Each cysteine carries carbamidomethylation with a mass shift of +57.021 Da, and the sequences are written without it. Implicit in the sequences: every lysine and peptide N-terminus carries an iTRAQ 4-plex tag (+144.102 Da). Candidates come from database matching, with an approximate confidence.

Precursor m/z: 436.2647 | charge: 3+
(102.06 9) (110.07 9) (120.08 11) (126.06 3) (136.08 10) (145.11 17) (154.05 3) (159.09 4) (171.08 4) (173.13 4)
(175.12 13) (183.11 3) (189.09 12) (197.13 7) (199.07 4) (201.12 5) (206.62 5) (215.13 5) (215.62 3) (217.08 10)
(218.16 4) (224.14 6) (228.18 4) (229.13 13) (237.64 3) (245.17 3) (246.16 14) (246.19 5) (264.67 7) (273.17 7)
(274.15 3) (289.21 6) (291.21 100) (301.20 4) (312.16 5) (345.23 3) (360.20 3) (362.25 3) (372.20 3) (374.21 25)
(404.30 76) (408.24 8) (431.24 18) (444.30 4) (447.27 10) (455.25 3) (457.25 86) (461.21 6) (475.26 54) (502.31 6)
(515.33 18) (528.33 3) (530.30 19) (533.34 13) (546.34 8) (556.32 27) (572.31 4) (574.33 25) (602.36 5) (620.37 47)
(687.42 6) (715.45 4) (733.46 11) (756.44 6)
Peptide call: TQTVLSELK, 0.99
Calculated monoisotopic mass: 1305.7748 Da | Precursor mass error: -1.9 ppm | Explained intensity: 73% | Protein match: Sarcolemmal membrane-associated protein (Slmap, Q3URD3) | Precursor neutral mass: 1305.772 Da
Fragment annotation: [(291.21, "y1"), (457.25, "b3-H2O"), (404.30, "y2"), (475.26, "b3"), (620.37, "y4"), (556.32, "b4-H2O"), (574.33, "b4"), (374.21, "b2"), (515.33, "y3-H2O"), (145.11, "tag ion"), (246.16, "b1"), (533.34, "y3"), (189.09, "int(SE-CO)"), (733.46, "y5"), (447.27, "a3"), (217.08, "int(SE)"), (102.06, "immonium E"), (546.34, "a4"), (756.44, "b6-H2O"), (687.42, "b5"), (602.36, "y4-H2O"), (201.12, "int(TV)"), (173.13, "int(TV-CO)"), (218.16, "a1"), (199.07, "int(SE-H2O)"), (715.45, "y5-H2O"), (183.11, "int(TV-H2O)")]

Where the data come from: In terms of species, the sample is from Mus musculus. Recorded for this sample: material: sperm; itraq mix: Cmtm4 knockout and wild type. Protein digestion was performed with trypsin. The instrument used was Q Exactive.